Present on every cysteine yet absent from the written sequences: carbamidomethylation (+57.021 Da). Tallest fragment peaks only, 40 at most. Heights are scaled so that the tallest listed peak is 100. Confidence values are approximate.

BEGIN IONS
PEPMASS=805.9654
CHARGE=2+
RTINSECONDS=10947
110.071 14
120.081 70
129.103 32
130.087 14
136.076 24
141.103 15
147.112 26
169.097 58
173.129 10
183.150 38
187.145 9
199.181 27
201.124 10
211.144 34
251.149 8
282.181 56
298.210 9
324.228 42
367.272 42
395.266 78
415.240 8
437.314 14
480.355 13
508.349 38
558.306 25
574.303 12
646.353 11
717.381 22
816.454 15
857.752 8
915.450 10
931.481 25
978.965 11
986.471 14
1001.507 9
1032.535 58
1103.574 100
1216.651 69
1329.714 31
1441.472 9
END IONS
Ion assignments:
- 141.103: a2
- 169.097: b2
- 183.150: int(PI-CO)
- 211.144: int(PI)
- 282.181: b3
- 298.210: int(LIA)
- 324.228: int(PIL)
- 367.272: a4
- 395.266: b4
- 437.314: int(PILI)
- 480.355: a5
- 508.349: b5
- 646.353: y6
- 717.381: y7
- 816.454: y8
- 931.481: y9
- 1032.535: y10
- 1103.574: y11
- 1216.651: y12
Top candidate: APILIATDVASRGLDV
Posterior probability: 99%
Modified residues: none
Precursor mass error: +7.6 ppm
Backbone bonds with an ion: 9 of 15

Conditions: Organism(s): Homo sapiens. The sample: method: Q Exactive, LC-MS/MS. Which fragmentation method? HCD.